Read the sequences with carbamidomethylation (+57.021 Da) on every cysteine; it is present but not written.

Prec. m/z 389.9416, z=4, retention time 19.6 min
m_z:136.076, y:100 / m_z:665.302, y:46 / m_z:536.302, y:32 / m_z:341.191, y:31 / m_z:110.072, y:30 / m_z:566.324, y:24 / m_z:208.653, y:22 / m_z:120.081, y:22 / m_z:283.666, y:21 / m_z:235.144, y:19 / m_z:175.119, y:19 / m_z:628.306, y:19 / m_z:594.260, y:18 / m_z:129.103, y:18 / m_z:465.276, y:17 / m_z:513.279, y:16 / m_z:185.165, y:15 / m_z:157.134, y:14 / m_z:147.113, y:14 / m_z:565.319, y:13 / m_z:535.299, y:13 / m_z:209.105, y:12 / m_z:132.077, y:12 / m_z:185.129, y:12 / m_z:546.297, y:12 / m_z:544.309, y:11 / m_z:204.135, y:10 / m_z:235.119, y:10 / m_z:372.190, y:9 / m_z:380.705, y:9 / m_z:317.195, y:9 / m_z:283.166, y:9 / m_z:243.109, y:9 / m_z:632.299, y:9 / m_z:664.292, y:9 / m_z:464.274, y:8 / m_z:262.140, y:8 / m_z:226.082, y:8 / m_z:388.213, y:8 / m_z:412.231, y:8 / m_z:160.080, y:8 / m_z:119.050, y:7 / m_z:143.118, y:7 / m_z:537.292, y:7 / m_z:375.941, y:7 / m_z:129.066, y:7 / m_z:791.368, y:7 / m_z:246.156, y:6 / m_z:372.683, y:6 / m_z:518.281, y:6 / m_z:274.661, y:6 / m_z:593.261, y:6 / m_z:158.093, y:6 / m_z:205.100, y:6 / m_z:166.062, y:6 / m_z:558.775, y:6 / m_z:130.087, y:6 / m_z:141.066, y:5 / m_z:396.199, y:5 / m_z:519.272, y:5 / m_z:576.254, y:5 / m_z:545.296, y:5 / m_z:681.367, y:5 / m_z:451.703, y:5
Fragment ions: 136.076 is Imm-Y | 341.191 is y3 | 110.072 is Imm-H | 628.306 is y6 | 129.103 is y1-18 | 513.279 is y5 | 147.113 is y1 | 204.135 is y2 | 412.231 is y4 | 791.368 is y7 | 558.775 is y10-17^2+ | 130.087 is y1-17 | 519.272 is b5-18 | 451.703 is y8-17^2+
Assignment: TNAHLTQYDTAHGK, probability 99%
Mods: none
Chemical formula: C66H101N21O23
Calculated mass: 1555.7379 Da
Precursor mass error: -0.4 ppm
Explained intensity: 32%
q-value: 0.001
Observed mass: 1555.737 Da

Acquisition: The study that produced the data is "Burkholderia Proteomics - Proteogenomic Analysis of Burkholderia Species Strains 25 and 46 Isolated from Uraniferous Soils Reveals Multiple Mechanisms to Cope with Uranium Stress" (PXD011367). The biological material was derived from Burkholderia sp. H5.7(2011). Recorded for this sample: strain: SRS-46; genome: SAMN08567954; material: cells; treatment: untreated (no uranium); dose: 0 µM uranium; time: 1 day; medium: 4 M medium with 0.04% yeast extract. Digested with trypsin. Instrument used: Q Exactive.